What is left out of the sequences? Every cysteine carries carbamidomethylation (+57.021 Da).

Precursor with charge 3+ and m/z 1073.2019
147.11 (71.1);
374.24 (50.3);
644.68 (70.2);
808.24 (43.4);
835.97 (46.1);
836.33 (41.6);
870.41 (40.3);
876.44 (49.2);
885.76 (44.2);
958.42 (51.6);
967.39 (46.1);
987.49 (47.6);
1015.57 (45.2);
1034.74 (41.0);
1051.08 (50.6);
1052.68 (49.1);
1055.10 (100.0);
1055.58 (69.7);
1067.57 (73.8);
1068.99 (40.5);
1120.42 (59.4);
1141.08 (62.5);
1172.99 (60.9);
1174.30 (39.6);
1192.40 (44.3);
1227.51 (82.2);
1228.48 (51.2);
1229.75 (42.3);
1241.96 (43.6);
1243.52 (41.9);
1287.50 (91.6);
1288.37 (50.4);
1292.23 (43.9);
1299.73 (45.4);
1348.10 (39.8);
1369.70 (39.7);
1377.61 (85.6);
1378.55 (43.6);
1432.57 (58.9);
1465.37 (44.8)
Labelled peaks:
147.11	y1
374.24	y3
1377.61	y12
1052.68	y19^2+
967.39	b8
1227.51	b10
835.97	b14^2+
885.76	b15^2+
1067.57	precursor-H2O^3+
1228.48	b10 isotope
1378.55	y12 isotope
Shortlist: {"VDDEDKQHFIPFQAVAGENDFLQTVINK": "90%"}
Mods: none
Molecular formula: C144H217N37O47
Calculated mass: 3216.5728 Da
Intensity explained: 30%
Cleavages seen: 8 of 27
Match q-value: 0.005
From protein: Dedicator of cytokinesis protein 1 (Dock1, Q8BUR4)
Organism: Mus musculus
Observed mass: 3216.584 Da
Order taken from the database: V1-H8, P11-A14, G17-V25, I26-N27

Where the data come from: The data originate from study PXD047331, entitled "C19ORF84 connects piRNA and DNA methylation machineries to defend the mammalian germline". Sample: Mus musculus. Proteolysis was carried out with trypsin. Spectra were acquired by HCD fragmentation; the instrument was Orbitrap Fusion Lumos. The fragment scans are low resolution (about ±0.5 m/z).